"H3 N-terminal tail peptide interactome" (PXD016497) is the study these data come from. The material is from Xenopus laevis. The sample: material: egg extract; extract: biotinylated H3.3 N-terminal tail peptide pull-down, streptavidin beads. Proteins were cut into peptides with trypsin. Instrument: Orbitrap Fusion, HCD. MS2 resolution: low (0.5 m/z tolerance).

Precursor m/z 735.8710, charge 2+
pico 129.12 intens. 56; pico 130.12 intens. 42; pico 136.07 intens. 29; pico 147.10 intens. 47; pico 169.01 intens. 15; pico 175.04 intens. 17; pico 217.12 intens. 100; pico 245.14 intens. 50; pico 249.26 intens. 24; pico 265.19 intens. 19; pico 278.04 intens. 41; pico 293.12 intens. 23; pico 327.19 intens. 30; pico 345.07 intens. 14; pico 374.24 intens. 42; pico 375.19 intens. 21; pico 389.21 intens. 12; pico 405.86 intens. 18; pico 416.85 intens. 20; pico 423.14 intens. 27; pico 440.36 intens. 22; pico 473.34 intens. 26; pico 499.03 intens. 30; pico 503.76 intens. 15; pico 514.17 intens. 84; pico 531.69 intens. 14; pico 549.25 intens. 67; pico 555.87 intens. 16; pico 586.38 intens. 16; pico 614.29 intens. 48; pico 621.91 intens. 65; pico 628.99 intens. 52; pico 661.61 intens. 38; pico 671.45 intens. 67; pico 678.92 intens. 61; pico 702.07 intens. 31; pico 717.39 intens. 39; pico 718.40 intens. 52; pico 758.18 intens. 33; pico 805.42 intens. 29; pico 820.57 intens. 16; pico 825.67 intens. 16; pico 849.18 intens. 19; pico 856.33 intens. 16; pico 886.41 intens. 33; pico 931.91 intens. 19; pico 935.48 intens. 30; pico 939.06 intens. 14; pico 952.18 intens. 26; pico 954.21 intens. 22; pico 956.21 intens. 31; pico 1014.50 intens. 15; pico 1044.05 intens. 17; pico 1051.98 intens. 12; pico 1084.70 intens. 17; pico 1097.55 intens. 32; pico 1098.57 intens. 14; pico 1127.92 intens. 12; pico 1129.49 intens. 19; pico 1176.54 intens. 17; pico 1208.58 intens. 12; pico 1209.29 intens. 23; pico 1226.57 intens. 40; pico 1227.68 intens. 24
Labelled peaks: 147.10 is y1 +K | 278.04 is y2 +M | 549.25 is y5 +VAT | 805.42 is y7 +KQ | 1097.55 is y9 +YE | 1226.57 is y10 +E | 614.29 is y10 2+ | 245.14 is b2 +ML | 374.24 is b3 +E | 129.12 is y1-H2O | 1208.58 is y10-H2O | 1176.54 is b10-NH3 | 217.12 is a2 | 136.07 is immonium Y | 1098.57 is y9 isotope | 1227.68 is y10 isotope
Candidates, best first: {"MLEYEKQVATMK": "almost certain, 99%"}
Modified residues: none | Formula: C64H107N15O20S2 | Observed mass: 1469.727 Da